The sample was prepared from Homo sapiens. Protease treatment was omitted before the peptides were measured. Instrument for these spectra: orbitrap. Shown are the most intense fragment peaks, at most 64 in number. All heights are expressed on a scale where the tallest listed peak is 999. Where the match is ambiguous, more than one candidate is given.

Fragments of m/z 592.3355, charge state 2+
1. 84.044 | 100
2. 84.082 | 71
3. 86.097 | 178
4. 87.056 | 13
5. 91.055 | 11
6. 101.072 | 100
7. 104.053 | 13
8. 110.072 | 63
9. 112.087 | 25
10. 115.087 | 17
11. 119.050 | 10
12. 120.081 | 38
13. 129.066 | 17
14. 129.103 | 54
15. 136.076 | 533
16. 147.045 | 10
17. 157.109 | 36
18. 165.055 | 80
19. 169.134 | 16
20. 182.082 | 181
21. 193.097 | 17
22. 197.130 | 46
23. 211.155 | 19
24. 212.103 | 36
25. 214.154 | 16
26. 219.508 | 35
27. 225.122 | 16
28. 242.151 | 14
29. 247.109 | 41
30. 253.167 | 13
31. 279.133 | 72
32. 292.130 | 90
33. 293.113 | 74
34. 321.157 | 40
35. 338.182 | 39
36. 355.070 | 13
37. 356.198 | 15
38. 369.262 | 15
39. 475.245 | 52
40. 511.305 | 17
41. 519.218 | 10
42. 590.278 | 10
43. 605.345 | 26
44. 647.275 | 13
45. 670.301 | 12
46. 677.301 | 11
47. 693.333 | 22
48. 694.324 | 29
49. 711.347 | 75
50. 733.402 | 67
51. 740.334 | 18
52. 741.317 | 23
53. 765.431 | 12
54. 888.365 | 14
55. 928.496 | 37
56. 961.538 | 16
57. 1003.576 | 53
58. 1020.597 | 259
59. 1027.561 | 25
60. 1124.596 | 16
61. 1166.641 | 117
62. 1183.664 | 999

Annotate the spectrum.
182.082  y1 +Y
338.182  y2 +R
928.496  y7
1027.561  y8 +V
605.345  b5
733.402  b6 +Q
321.157  y2-NH3
1183.664  prec
84.044  imm Q-NH3
86.097  imm L/I
101.072  imm Q
112.087  imm R-NH3
136.076  imm Y

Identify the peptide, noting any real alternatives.
* RVVSYQIRY [0.99]

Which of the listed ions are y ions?
y1, y2, y7 and y8.